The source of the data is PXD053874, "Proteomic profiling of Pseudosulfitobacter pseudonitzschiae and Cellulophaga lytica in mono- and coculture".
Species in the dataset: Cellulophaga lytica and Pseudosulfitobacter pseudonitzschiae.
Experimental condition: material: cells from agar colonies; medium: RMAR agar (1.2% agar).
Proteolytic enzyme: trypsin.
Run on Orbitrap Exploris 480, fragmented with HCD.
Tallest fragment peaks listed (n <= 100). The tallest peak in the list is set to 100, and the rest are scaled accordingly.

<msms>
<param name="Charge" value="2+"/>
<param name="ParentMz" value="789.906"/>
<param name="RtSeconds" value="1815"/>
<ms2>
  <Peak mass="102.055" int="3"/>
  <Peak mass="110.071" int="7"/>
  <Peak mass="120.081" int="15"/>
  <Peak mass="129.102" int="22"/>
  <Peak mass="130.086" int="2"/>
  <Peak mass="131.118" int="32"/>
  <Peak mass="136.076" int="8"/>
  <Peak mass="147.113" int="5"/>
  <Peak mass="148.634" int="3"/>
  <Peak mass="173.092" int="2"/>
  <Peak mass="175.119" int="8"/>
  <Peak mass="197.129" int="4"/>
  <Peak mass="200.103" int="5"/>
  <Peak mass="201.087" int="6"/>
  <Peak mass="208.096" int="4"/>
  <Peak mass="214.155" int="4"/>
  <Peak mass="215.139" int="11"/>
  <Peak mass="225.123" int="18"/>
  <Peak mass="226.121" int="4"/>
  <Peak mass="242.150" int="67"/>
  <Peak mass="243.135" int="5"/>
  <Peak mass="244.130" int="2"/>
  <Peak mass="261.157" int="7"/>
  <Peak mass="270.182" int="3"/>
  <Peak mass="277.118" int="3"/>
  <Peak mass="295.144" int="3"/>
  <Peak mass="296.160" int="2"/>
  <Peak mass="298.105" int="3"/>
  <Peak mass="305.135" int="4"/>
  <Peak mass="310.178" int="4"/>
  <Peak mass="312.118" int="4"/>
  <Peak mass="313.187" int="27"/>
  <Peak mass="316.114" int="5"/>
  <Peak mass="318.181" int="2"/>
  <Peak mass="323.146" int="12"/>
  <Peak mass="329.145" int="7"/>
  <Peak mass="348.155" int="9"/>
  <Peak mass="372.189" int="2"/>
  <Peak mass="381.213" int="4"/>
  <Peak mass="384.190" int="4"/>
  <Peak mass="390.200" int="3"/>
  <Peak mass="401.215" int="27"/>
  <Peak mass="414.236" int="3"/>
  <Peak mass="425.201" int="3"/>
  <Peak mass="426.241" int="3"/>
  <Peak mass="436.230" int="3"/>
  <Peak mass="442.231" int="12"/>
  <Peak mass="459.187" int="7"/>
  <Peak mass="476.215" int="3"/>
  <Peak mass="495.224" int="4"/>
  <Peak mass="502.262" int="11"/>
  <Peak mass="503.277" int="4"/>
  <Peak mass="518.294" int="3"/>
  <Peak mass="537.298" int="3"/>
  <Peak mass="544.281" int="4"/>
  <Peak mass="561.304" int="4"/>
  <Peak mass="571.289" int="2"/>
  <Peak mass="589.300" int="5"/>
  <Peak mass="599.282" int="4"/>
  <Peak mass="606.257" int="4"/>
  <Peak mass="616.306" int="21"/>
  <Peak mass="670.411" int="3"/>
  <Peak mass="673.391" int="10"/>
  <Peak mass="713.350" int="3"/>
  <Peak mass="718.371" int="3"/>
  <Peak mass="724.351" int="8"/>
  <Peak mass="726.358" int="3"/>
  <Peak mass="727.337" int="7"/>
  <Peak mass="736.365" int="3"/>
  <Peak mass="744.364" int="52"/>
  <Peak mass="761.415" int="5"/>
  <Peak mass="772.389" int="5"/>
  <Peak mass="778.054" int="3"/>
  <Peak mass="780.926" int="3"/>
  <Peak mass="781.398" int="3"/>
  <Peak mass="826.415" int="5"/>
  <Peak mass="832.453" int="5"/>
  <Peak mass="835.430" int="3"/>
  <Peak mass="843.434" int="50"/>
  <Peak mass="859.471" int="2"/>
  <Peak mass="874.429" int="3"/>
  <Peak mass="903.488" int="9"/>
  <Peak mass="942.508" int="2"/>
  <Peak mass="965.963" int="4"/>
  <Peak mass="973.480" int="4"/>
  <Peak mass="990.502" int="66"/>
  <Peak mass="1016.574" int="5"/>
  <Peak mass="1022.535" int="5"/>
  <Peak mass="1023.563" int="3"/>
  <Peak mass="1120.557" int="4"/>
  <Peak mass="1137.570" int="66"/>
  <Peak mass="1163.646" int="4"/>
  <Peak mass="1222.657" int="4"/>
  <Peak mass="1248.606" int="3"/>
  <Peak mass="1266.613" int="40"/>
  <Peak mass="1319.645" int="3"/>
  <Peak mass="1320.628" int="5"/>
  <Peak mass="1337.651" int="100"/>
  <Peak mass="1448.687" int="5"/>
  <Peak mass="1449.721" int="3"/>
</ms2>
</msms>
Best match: LQAEFFVQNTPER
Match probability: 90%
PTMs: none
Chemical formula: C71H107N19O22
Share of listed intensity explained: 71%
Backbone bonds with an ion: 10 of 12
Protein: Peptidoglycan glycosyltransferase (Celly_1413, F0RHX6)
Protein positions: 340-352
Organism: Cellulophaga lytica
Peak labels:
102.055  Imm-E
120.081  Imm-F
173.092  internal AE-CO
175.119  y1
200.103  internal QA
201.087  internal AE
214.155  a2
225.123  b2-NH3
242.150  b2
277.118  internal EF
295.144  internal FF
296.160  b3-NH3
313.187  b3
329.145  internal QAE
348.155  internal AEF
384.190  y3-NH3
401.215  y3
414.236  a4
425.201  b4-NH3
442.231  b4
476.215  internal QAEF
495.224  internal AEFF
502.262  y4
561.304  a5
571.289  b5-H2O
589.300  b5
599.282  y5-NH3
616.306  y5
724.351  y12-H2O++
726.358  y6-H2O
727.337  y6-NH3
736.365  b6
744.364  y6
835.430  b7
843.434  y7
973.480  y8-NH3
990.502  y8
1137.570  y9
1248.606  y10-H2O
1266.613  y10
1319.645  y11-H2O
1320.628  y11-NH3
1337.651  y11
1448.687  y12-NH3